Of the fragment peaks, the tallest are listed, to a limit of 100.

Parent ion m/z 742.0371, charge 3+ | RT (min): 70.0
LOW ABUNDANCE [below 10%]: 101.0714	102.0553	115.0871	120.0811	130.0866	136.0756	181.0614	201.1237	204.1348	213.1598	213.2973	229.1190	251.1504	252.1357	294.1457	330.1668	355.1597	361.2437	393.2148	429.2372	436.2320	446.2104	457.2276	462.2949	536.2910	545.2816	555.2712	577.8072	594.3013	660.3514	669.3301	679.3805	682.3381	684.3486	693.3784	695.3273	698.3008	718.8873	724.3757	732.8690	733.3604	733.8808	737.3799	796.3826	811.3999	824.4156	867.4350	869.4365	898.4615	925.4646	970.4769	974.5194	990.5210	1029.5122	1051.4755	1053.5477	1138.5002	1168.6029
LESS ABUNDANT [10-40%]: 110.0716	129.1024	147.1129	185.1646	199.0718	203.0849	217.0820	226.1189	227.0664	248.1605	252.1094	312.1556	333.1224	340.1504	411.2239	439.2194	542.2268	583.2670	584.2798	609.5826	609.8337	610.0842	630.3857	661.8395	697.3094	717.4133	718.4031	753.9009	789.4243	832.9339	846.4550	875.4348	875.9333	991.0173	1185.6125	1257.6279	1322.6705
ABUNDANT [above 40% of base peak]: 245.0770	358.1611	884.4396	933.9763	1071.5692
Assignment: EDLVCSAALHNPQESPATLTK [high]
Modifications: none | Taxon: Mus musculus | Measured neutral mass: 2223.089 Da
Assignments: 147.1129 y1; 248.1605 y2; 361.2437 y3; 462.2949 y4; 630.3857 y6; 717.4133 y7; 846.4550 y8; 974.5194 y9; 1071.5692 y10; 536.2910 y10++; 1185.6125 y11; 1322.6705 y12; 661.8395 y12++; 753.9009 y14++; 789.4243 y15++; 832.9339 y16++; 884.4396 y17++; 933.9763 y18++; 990.5210 y19++; 245.0770 b2; 358.1611 b3; 457.2276 b4; 129.1024 y1-H2O; 130.0866 y1-NH3; 1053.5477 y10-H2O; 824.4156 y16-NH3++; 875.4348 y17-H2O++; 875.9333 y17-NH3++; 925.4646 y18-NH3++; 227.0664 b2-H2O; 340.1504 b3-H2O; 439.2194 b4-H2O; 542.2268 b5-H2O; 102.0553 a1; 217.0820 a2; 330.1668 a3; 429.2372 a4; 185.1646 internal-LV-CO; 201.1237 internal-DL-CO; 203.0849 internal-VC; 213.1598 internal-LV; 226.1189 internal-PQ; 229.1190 internal-DL; 251.1504 internal-LH; 252.1094 internal-HN; 333.1224 internal-CSAA; 355.1597 internal-PQE; 436.2320 internal-ALHN; 101.0714 Imm-Q; 110.0716 Imm-H; 991.0173 y19++ M+1

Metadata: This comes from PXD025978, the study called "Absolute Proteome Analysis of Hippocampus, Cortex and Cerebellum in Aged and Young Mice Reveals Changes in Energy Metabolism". The sample was taken from Mus musculus. Protein cleavage by trypsin. Spectra were acquired by HCD fragmentation; the instrument was Q Exactive HF.